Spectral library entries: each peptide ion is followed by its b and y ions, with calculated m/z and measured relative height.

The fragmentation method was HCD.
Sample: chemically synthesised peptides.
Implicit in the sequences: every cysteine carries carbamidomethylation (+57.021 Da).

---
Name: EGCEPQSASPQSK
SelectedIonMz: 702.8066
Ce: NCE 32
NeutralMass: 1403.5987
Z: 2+
mass: [929.4687, 459.2562, 465.2380, 704.3574, 546.2882, 347.1020, 617.3253, 234.1448, 1058.5112, 476.1446, 832.4159, 147.1128, 362.2034, 859.3251, 946.3571, 609.7746, 701.2559, 187.0713, 788.2880, 416.7116, 1218.5419, 529.7593, 573.1973, 1275.5634]
i: [100, 46, 39, 30, 27, 23, 12, 9, 9, 8, 6, 3, 2, 2, 2, 1, 1, 1, 1, 1, 1, 1, 1, 1]
assignment: ["y9", "y4", "y9(2+)", "y7", "y5", "b3", "y6", "y2", "y10", "b4", "y8", "y1", "y3", "b8", "b9", "y11(2+)", "b6", "b2", "b7", "y8(2+)", "y11", "y10(2+)", "b5", "y12"]

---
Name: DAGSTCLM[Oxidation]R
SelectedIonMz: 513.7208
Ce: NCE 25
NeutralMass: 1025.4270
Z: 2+
mass: [840.3702, 696.3168, 187.0713, 595.2690, 783.3488, 420.6888, 244.0928, 331.1248, 348.6620, 435.2384, 322.1544, 392.1780, 175.1190, 456.2073, 705.2872, 298.1382, 432.1725, 852.3226, 592.2031]
i: [100, 73, 62, 45, 36, 36, 34, 22, 18, 17, 16, 10, 10, 9, 3, 2, 2, 2, 2]
assignment: ["y7", "y5", "b2", "y4", "y6", "y7(2+)", "b3", "b4", "y5(2+)", "y3", "y2", "y6(2+)", "y1", "y8(2+)", "b7", "y4(2+)", "b5", "b8", "b6"]

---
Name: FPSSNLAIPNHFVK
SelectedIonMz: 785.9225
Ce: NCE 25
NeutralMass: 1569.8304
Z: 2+
mass: [741.4042, 925.5254, 830.4407, 712.3882, 854.4883, 712.8697, 663.3355, 646.3195, 1326.7164, 147.1128, 1038.6095, 1424.7321, 245.1284, 246.1812, 1152.6523, 717.3566, 332.1605, 663.8619, 1239.6844, 1178.5953, 419.1925, 393.2496, 533.2354, 530.3085, 589.8013, 576.8298]
i: [100, 40, 36, 35, 28, 24, 18, 18, 15, 12, 10, 10, 10, 9, 9, 8, 7, 7, 6, 5, 5, 5, 4, 4, 4, 3]
assignment: ["y6", "y8", "b8", "y13(2+)", "y7", "b13(2+)", "b12(2+)", "b6", "y12", "y1", "y9", "b13", "b2", "y2", "y10", "b7", "b3", "y12(2+)", "y11", "b11", "b4", "y3", "b5", "y4", "b11(2+)", "y10(2+)"]

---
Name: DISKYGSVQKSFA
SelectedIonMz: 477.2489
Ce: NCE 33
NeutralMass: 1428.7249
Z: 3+
mass: [601.3142, 229.1183, 452.2504, 237.1234, 580.3090, 986.4942, 823.4308, 751.3621, 557.7982, 324.1554, 679.3774, 664.3301, 340.1923, 766.4094, 316.1503, 597.3117, 607.3086, 290.6581, 444.2453, 657.8563, 850.4305, 978.4891, 493.7507, 670.8459]
i: [100, 97, 92, 79, 66, 54, 33, 27, 22, 15, 14, 13, 12, 10, 8, 6, 6, 6, 5, 2, 2, 2, 2, 1]
assignment: ["y11(2+)", "b2", "y4", "y2", "y5", "y9", "y8", "b7", "y10(2+)", "y3", "y6", "b6", "y6(2+)", "y7", "b3", "b11(2+)", "b5", "y5(2+)", "b4", "y12(2+)", "b8", "b9", "y9(2+)", "b12(2+)"]

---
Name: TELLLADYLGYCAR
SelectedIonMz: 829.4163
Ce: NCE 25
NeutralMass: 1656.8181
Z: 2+
mass: [1088.4829, 344.1816, 1201.5670, 626.2715, 1017.4459, 457.2657, 231.0975, 902.4189, 739.3556, 1314.6511, 570.3497, 569.2501, 406.1867, 919.4771, 641.3868, 1427.7351, 756.4138, 714.3712, 1032.5612, 246.1561, 175.1190, 657.8292, 601.2872, 1252.6460]
i: [100, 63, 63, 58, 57, 43, 32, 27, 26, 19, 17, 15, 14, 10, 9, 7, 6, 6, 5, 4, 3, 3, 2, 1]
assignment: ["y9", "b3", "y10", "y5", "y8", "b4", "b2", "y7", "y6", "y11", "b5", "y4", "y3", "b8", "b6", "y12", "b7", "y12(2+)", "b9", "y2", "y1", "y11(2+)", "y10(2+)", "b11"]

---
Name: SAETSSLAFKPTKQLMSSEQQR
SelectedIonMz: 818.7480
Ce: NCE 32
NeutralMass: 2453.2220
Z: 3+
mass: [1432.7213, 889.9645, 865.3832, 1033.5386, 978.4673, 716.8643, 734.3428, 159.0764, 780.9117, 1106.5259, 990.0226, 175.1190, 431.2361, 288.1190]
i: [100, 44, 37, 33, 31, 27, 26, 26, 22, 22, 17, 17, 16, 15]
assignment: ["y12", "y15(2+)", "y7", "y18(2+)", "y8", "y12(2+)", "y6", "b2", "y13(2+)", "y9", "y17(2+)", "y1", "y3", "b3"]

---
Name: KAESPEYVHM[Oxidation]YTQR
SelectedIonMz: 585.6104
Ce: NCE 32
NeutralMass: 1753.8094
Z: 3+
mass: [670.3086, 714.3239, 813.8645, 851.3829, 713.8246, 426.1951, 567.2885, 904.4411, 778.3459, 805.3727, 642.3093, 521.2536, 557.2609, 175.1190, 950.4512, 404.2252, 200.1394, 594.7713, 329.1819, 475.7293, 1113.5146, 416.2140, 303.1775, 1339.6100, 621.7822, 676.3030, 1242.5571, 1041.5000, 403.1900, 726.8268, 357.6656, 321.6583, 1426.6420, 790.8561, 452.7242]
i: [100, 99, 83, 68, 65, 64, 61, 46, 43, 40, 32, 31, 26, 20, 19, 17, 14, 13, 12, 11, 10, 9, 9, 6, 5, 4, 4, 3, 3, 2, 2, 2, 2, 1, 1]
assignment: ["y10(2+)", "y5", "y13(2+)", "y6", "y11(2+)", "y6(2+)", "y4", "b8", "y12(2+)", "b7", "b6", "b9(2+)", "y8(2+)", "y1", "y7", "y3", "b2", "b10(2+)", "b3", "y7(2+)", "y8", "b4", "y2", "y10", "y9(2+)", "b11(2+)", "y9", "b9", "b7(2+)", "b12(2+)", "y5(2+)", "b6(2+)", "y11", "b13(2+)", "b8(2+)"]

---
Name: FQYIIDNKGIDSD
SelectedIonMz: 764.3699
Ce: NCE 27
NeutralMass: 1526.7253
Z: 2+
mass: [276.1343, 439.1976, 1252.6056, 976.4582, 863.3741, 1089.5422, 552.2817, 748.3472, 221.0768, 336.1038, 634.3043, 1192.6361, 665.3657, 1079.5520, 1307.6631, 654.3351, 626.8064, 506.2093, 697.8512, 690.8357, 134.0448, 780.3926, 596.8217, 1380.6642]
i: [100, 52, 44, 43, 26, 23, 15, 14, 9, 6, 6, 5, 4, 3, 3, 3, 2, 2, 2, 2, 1, 1, 1, 1]
assignment: ["b2", "b3", "y11", "y9", "y8", "y10", "b4", "y7", "y2", "y3", "y6", "b10", "b5", "b9", "b11", "b11(2+)", "y11(2+)", "y5", "b12(2+)", "y12(2+)", "y1", "b6", "b10(2+)", "y12"]

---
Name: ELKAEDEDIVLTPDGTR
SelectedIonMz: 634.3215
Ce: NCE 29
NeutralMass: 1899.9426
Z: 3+
mass: [545.2678, 759.3995, 646.3155, 930.4051, 1043.4891, 273.1375, 333.1881, 858.4680, 1142.5576, 175.1190, 448.2150, 323.6614, 813.3989, 522.2482, 815.3781, 686.3356, 465.7062, 243.1339]
i: [100, 90, 79, 72, 53, 35, 32, 27, 23, 12, 11, 11, 5, 5, 5, 4, 3, 3]
assignment: ["y5", "y7", "y6", "b8", "b9", "y5(2+)", "y3", "y8", "b10", "y1", "y4", "y6(2+)", "b15(2+)", "b9(2+)", "b7", "b6", "b8(2+)", "b2"]